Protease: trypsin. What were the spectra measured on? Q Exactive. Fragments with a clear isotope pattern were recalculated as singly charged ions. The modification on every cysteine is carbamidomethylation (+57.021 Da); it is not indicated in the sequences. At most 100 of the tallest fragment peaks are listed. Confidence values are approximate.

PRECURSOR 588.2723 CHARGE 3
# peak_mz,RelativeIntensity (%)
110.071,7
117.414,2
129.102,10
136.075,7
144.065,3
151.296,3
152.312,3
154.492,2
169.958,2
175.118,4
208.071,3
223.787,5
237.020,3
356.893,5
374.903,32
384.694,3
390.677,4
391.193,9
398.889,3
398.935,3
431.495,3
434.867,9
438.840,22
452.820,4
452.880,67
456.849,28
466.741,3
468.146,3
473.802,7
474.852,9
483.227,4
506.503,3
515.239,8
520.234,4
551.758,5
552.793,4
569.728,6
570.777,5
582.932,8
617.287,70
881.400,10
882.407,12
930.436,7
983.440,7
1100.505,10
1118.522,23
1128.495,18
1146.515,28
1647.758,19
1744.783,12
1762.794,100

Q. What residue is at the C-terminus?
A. R, that is, arginine.

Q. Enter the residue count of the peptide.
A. 14 residues in total.

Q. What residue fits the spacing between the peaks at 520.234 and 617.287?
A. Gap 97.053: proline (P), residue mass 97.053.

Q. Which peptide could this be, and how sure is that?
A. DTHRKEDTYPEESR (very strong)

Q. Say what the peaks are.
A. {"y1": 175.118, "y3": 391.193, "y4": 520.234, "y5": 617.287, "y6(2+)": 390.677, "y7": 881.400, "y13": 1647.758, "b7": 882.407, "b8": 983.440, "b9": 1146.515, "b8-H2O(2+)": 483.227, "b9-H2O": 1128.495, "a9": 1118.522, "parent": 1762.794, "imm. H": 110.071, "imm. Y": 136.075}

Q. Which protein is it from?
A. Zinc finger CCCH domain-containing protein 13 (ZC3H13, Q5T200), residues 514 to 527.

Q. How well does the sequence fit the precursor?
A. Theory gives m/z 588.2712; the error is then +1.9 ppm.

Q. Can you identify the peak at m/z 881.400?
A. At m/z 881.400 the ion is y7, which denotes the last 7 residues (TYPEESR), charge 1+.